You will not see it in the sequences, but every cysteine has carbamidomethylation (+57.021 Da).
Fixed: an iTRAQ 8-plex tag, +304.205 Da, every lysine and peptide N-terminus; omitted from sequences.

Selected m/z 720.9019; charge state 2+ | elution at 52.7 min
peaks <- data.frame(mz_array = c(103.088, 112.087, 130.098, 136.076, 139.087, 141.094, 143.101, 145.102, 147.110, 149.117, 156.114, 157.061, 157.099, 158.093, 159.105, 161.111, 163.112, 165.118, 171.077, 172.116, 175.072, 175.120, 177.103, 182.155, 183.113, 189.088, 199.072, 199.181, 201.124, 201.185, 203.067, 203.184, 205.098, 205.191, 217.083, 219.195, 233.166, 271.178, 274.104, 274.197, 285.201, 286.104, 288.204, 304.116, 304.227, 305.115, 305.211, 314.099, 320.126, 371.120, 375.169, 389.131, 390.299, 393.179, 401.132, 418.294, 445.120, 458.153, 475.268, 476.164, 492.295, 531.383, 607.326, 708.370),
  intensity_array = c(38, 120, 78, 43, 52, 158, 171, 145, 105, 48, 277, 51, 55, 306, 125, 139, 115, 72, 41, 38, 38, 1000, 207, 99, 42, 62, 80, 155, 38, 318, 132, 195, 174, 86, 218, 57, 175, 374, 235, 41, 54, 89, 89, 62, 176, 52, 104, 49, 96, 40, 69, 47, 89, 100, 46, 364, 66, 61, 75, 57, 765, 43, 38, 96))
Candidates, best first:
  LISDTDGFIR (99%)
PTMs: only the fixed ones; Precursor error: -2.4 ppm; Intensity explained: 46%; Bond coverage: 7 of 9; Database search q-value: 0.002; From protein: Microtubule crosslinking factor 1 (Mtcl1, A0A8I6AVZ7); Residues whose order the peaks leave open: S3-D4, G7-F8
Peaks accounted for:
112.087: imm R-NH3
158.093: y1-NH3
175.120: y1
271.178: y2-NH3
274.104: int(TDG)
286.104: int(SDT-H2O)
288.204: y2
304.116: int(SDT)
305.211: tag ion
320.126: int(DGF)
389.131: int(DTDG)
390.299: a1
418.294: b1
475.268: y4-NH3
492.295: y4
531.383: b2
607.326: y5
708.370: y6

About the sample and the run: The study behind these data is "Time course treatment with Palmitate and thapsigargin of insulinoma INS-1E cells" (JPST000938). The sample originates from Rattus rattus. Sample details: material: INS-1E insulinoma cells; strain: INS-1E. The protease used was trypsin. MS2 spectra: HCD, acquired on LTQ Orbitrap Velos.